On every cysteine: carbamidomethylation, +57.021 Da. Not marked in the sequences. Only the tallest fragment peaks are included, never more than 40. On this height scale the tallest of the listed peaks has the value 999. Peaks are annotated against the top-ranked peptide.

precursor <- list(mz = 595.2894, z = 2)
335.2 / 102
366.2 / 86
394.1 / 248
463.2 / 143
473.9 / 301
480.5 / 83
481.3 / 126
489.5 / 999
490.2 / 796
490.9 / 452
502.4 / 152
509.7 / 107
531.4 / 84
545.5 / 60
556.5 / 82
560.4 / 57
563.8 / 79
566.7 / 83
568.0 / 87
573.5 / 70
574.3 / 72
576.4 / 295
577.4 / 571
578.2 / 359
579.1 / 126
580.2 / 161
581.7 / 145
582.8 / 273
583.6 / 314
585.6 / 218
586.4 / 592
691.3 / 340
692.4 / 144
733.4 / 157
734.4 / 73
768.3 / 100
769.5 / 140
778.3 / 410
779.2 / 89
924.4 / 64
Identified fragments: y3 +STK = 335.2 | y4 +Q = 463.2 | y6 +LD = 691.3 | y7 +S = 778.3 | y9++ +PA = 473.9 | y10++ +G = 502.4 | y5-H2O = 560.4 | b5-H2O = 394.1 | b10-H2O = 924.4 | prec-H2O++ = 586.4 | y6 iso1 = 692.4 | y7 iso1 = 779.2
Top hit: EGGPASLDQSTK
Estimated confidence: very strong, 99%
Share of listed intensity explained: 30% | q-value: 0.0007 | Protein match: NAD(P)-binding domain-containing protein (KP509_19G051100, A0A8T2SNV0) | Position in protein: 357-368

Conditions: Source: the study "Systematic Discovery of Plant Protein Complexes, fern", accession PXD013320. The biological material was derived from Ceratopteris richardii. Sample conditions: run type: fraction series; material: frond extract; extract: native extract, size exclusion chromatography. Digestion: trypsin. The data come from Orbitrap Fusion. Expect fragment mass errors of up to 0.5 m/z.